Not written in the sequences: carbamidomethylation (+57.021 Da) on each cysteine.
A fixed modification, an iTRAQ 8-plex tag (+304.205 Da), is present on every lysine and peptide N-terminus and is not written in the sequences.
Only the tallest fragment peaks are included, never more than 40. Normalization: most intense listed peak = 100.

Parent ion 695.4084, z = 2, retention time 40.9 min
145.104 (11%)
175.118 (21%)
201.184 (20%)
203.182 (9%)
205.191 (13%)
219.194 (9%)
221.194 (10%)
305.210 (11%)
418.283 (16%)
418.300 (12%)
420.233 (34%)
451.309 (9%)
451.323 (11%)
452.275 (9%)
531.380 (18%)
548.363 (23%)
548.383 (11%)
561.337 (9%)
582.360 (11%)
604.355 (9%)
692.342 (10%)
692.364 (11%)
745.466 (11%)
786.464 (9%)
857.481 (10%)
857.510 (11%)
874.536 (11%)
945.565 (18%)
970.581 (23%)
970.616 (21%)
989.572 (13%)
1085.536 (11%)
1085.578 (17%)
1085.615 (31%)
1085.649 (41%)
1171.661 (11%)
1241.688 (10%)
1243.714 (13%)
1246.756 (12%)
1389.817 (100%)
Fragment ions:
prec	1389.817
b1	420.233
b8-NH3	1085.615
y9	970.616
y1	175.118
b7	989.572
tag ion	305.210
y8	857.510
b3	604.355
y7	786.464
Potential peptides: {"DLASVQALLR": "99%"}
Modified residues: only the fixed ones; Elemental formula: C54[13C]7H108N17[15N]O18; Calculated monoisotopic mass: 1388.8294 Da; Mass error: -19.5 ppm; Bonds covered: 5 of 9; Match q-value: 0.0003; Organism: Felis catus

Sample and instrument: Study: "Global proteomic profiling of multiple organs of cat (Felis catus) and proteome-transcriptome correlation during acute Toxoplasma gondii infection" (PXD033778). Biological source: Felis catus. Sample details: time: 7 days post-infection. The digestion used trypsin. MS/MS acquired on TripleTOF 5600.